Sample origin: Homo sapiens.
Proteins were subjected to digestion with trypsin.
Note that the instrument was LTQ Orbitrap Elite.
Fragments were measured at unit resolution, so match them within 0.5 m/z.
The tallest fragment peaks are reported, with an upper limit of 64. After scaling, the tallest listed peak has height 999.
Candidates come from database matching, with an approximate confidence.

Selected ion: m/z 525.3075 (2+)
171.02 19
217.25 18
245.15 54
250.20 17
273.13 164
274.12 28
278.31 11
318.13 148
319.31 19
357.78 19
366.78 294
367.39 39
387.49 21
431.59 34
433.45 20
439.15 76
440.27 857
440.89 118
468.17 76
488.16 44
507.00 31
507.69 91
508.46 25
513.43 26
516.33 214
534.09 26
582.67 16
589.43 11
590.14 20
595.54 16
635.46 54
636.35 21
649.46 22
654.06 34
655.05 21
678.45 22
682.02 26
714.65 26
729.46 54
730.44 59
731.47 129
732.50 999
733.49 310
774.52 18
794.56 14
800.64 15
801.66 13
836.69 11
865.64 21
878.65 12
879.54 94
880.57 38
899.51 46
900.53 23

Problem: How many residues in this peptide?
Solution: 9 amino acid residues.

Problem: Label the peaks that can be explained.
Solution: 250.20 is y2 | 732.50 is y6 | 366.78 is y6++ | 879.54 is y7 | 440.27 is y7++ | 318.13 is b3 | 899.51 is b8 | 516.33 is parent-H2O++ | 733.49 is y6 13C | 880.57 is y7 13C | 900.53 is b8 13C

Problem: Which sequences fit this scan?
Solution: {"GLFPFTHVK[Label:2H(4)]": "very high"}